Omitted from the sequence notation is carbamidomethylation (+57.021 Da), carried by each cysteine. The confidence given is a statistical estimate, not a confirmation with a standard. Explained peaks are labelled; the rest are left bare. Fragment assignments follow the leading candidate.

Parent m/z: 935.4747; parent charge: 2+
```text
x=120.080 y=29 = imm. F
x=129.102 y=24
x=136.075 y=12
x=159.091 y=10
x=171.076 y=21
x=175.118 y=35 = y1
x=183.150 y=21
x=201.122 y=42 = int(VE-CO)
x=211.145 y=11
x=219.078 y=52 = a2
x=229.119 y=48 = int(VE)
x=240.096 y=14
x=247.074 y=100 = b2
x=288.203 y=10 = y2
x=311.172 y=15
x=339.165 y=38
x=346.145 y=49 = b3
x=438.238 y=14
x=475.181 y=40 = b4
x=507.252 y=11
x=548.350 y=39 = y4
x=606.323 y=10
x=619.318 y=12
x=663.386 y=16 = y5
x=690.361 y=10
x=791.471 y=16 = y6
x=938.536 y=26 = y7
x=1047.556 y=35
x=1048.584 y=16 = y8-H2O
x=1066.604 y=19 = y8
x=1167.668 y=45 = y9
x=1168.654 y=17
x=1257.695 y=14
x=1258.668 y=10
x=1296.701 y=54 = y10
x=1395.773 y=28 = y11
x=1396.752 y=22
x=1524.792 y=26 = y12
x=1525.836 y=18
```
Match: DMVEVETQFKDFLLR [99%]
Theoretical neutral mass: 1868.9342 Da; Precursor mass error: +0.3 ppm; Matched intensity: 67%; Protein: Endoplasmic reticulum aminopeptidase 1 (Erap1, Q9JJ22); Location: 680-694; Taxon: Rattus norvegicus; Precursor neutral mass: 1868.935 Da; Residues the ladder does not order: D1-M2, F12-L13

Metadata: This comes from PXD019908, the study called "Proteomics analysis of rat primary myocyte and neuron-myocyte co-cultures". The sample was prepared from Rattus norvegicus. The proteins had been digested by trypsin. Which instrument? Q Exactive.